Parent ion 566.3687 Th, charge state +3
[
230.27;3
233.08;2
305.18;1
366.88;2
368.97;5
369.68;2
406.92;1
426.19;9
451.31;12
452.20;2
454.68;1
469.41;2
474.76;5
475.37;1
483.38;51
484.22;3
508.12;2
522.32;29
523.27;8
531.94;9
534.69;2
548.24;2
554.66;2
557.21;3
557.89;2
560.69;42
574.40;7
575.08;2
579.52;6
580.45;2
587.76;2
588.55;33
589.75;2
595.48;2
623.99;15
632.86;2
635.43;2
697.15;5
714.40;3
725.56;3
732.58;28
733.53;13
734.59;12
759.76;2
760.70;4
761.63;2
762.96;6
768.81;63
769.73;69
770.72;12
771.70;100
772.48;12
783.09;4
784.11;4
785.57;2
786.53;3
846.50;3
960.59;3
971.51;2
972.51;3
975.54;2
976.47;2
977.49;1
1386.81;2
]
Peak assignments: 451.31 = y1, 522.32 = y2, 635.43 = y3, 732.58 = y4, 846.50 = y5, 960.59 = y6, 426.19 = b2++, 483.38 = b3++, 531.94 = b4++, 588.55 = b5++, 623.99 = b6++, 579.52 = b5-H2O++, 560.69 = p-H2O+++, 452.20 = y1 isotope, 523.27 = y2 isotope, 733.53 = y4 isotope
First choice: (+304.21)-K(+304.21)NNPIAK(+304.21) (confident)
Modifications: a TMTpro tag on the N-terminus, a TMTpro tag on K1 and a TMTpro tag on K7; Precursor error: +1.5 ppm; Share of listed intensity explained: 41%; Bonds covered: 6 of 6; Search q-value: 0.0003; From protein: ALK tyrosine kinase receptor (ALK, Q9UM73); Measured neutral mass: 1696.084 Da; Stretches of unproven order: none

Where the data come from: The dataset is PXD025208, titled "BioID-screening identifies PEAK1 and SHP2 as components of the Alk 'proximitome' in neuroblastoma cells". Taxon: Homo sapiens. Conditions of this sample: strain: neuroblastoma cell line expressing inducible ALK-BirA*; material: cells; extract: streptavidin pull-down of biotinylated proteins. The digesting enzyme was trypsin. Instrument: Orbitrap Fusion Lumos, CID. Low-resolution MS/MS; allow 0.5 m/z on fragment masses.